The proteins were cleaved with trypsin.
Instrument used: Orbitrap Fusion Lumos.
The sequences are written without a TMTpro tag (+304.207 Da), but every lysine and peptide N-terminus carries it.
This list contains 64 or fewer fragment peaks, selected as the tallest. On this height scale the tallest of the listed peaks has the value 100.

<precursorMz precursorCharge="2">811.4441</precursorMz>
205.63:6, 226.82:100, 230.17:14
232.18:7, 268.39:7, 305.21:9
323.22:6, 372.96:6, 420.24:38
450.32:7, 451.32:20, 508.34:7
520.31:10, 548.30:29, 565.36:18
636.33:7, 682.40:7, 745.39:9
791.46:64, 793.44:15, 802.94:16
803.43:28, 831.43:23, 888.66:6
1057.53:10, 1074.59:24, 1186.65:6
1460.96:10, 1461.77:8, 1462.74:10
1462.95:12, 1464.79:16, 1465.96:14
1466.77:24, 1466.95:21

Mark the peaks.
y5	791.46
b1	420.24
b2	548.30
a4	803.43
y7	1074.59
b4	831.43
y1	451.32
y3	565.36
a2	520.31
b6	1057.53
whole tag	305.21
y2	508.34

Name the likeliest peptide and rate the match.
DQPWPEGGK (99%)

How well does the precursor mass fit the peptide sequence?
Referenced to the computed m/z of 811.4451, the error is -1.3 ppm.

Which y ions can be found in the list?
y1, y2, y3, y5 and y7.

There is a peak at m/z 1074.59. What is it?
Assignment for m/z 1074.59: y7, i.e. the last 7 residues (PWPEGGK), charge 1+.